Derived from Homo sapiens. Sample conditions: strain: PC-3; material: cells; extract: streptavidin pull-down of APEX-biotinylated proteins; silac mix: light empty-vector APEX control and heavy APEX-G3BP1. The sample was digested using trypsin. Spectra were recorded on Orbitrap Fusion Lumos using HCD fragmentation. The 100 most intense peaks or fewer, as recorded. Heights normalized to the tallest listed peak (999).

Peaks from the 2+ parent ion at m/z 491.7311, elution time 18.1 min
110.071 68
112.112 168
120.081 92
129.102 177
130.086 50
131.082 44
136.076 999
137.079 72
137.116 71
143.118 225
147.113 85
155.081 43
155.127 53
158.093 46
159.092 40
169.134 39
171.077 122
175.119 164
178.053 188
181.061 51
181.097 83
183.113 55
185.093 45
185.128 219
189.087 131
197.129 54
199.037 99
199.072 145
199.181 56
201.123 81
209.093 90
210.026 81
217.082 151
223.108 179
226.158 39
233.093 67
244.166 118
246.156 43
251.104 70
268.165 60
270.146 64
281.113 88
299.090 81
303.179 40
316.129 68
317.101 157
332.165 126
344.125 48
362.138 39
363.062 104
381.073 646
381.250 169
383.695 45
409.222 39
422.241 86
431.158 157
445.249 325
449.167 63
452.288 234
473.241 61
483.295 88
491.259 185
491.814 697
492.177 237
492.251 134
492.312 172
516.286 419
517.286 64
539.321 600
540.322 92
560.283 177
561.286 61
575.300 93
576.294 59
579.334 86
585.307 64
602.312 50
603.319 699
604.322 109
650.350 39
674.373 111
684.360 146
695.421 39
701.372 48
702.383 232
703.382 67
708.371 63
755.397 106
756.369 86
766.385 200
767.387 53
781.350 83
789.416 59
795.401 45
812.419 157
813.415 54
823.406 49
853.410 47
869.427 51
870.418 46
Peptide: ESYSALM[+15.9949]R[+10.0083]
Est. probability: 0.99
Calculated monoisotopic mass: 981.4465 Da
Intensity explained: 42%
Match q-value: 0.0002
Protein: Plectin (PLEC, Q15149)
Protein's organism: Homo sapiens
Measured neutral mass: 981.448 Da
Order taken from the database: none
Fragment annotation:
185.128	y1
332.165	y2
445.249	y3
516.286	y4
603.319	y5
766.385	y6
383.695	y6++
853.410	y7
217.082	b2
268.165	y2-CH4SO
381.250	y3-CH4SO
452.288	y4-CH4SO
539.321	y5-CH4SO
585.307	y5-H2O
702.383	y6-CH4SO
789.416	y7-CH4SO
199.072	b2-H2O
362.138	b3-H2O
449.167	b4-H2O
189.087	a2
136.076	immonium Y
137.079	immonium Y isotope
517.286	y4 isotope
540.322	y5-CH4SO isotope
604.322	y5 isotope
703.382	y6-CH4SO isotope
767.387	y6 isotope